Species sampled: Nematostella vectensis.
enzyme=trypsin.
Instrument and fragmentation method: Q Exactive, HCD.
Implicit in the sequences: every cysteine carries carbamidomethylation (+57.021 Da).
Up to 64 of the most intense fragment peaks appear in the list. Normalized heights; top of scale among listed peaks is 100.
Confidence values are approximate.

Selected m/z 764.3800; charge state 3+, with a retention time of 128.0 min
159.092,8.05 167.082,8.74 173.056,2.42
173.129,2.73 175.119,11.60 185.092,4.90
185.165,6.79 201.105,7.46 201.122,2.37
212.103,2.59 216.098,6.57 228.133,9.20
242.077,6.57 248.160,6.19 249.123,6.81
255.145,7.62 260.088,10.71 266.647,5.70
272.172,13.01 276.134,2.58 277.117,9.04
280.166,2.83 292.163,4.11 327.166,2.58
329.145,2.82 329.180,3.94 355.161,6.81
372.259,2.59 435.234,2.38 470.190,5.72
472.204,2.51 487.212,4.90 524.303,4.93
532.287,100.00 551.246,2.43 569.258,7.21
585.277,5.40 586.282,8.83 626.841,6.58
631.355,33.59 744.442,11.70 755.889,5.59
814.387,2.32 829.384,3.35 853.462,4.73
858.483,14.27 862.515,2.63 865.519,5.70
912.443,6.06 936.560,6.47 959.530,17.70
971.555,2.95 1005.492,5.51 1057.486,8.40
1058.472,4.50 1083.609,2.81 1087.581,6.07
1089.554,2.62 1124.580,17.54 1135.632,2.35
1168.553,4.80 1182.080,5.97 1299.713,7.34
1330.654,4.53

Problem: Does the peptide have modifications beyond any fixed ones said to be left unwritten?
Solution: No, nothing to report.

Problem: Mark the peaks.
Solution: y(1)+ +R at 175.119 | y(2)+ +P at 272.172 | y(3)+ +Y at 435.234 | y(4)+ +P at 532.287 | y(4)++ at 266.647 | y(5)+ +V at 631.355 | y(6)+ +L at 744.442 | y(7)+ +N at 858.483 | y(8)+ +T at 959.530 | y(9)+ +Q at 1087.581 | b(2)+ +DG at 173.056 | b(3)+ +S at 260.088 | b(5)+ +LN at 487.212 | b(6)+ +V at 586.282 | b(8)+ +DL at 814.387 | b(10)+ +NE at 1057.486 | y(2)-NH3+ at 255.145 | b(3)-H2O+ at 242.077 | b(4)-H2O+ at 355.161 | b(5)-NH3+ at 470.190 | b(6)-NH3+ at 569.258 | SL-CO internal at 173.129 | SL internal at 201.122 | TN internal at 216.098 | LN internal at 228.133 | EF-CO internal at 249.123 | FQ internal at 276.134 | EF internal at 277.117 | NVD internal at 329.145 | TNL internal at 329.180 | DLNE internal at 472.204

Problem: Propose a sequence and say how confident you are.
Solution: DGSLNVDLNEFQTNLVPYPR
Estimated probability: 99%